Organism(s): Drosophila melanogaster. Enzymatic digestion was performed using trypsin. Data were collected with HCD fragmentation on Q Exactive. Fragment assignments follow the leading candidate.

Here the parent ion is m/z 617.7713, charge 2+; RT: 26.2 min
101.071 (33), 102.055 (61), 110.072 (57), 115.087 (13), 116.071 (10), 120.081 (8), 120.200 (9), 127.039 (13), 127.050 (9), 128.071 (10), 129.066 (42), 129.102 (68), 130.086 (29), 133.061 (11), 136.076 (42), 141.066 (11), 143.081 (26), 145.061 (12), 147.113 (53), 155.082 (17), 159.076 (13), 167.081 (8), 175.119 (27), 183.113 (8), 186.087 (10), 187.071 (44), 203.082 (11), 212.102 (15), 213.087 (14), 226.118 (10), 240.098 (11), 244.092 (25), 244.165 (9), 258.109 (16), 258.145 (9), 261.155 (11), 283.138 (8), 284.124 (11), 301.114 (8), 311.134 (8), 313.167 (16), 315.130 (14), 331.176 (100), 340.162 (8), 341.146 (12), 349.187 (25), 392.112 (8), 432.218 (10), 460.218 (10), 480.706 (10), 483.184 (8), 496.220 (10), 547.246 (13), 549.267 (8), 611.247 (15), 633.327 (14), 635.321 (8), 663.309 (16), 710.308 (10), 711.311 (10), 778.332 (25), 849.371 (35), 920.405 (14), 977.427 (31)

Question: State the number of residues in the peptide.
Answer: 12 amino acid residues.

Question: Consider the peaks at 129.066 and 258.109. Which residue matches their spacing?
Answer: A gap of 129.043 fits glutamate (E), residue mass 129.043.

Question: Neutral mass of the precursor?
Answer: (m/z − 1.00728) × 2 = 1233.528 Da.

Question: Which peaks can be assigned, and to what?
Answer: 101.071 a2 | 102.055 imm(E) | 129.066 b2 | 129.102 y1-H2O | 130.086 y1-NH3 | 147.113 y1 | 240.098 b3-H2O | 244.092 internal-GEG | 258.109 b3 | 301.114 internal-ADN | 315.130 b4 | 331.176 y2-H2O | 349.187 y2 | 460.218 y3-H2O | 480.706 y9-NH3^2+ | 549.267 y4 | 663.309 y5 | 778.332 y6 | 849.371 y7 | 920.405 y8 | 977.427 y9

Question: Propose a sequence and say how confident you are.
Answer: AGEGAADNAEW[Oxidation]K (fairly confident)

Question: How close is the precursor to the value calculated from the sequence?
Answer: The m/z should be 617.7704 in theory, so the error is +1.5 ppm.

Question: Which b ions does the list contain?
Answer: b2, b3 and b4.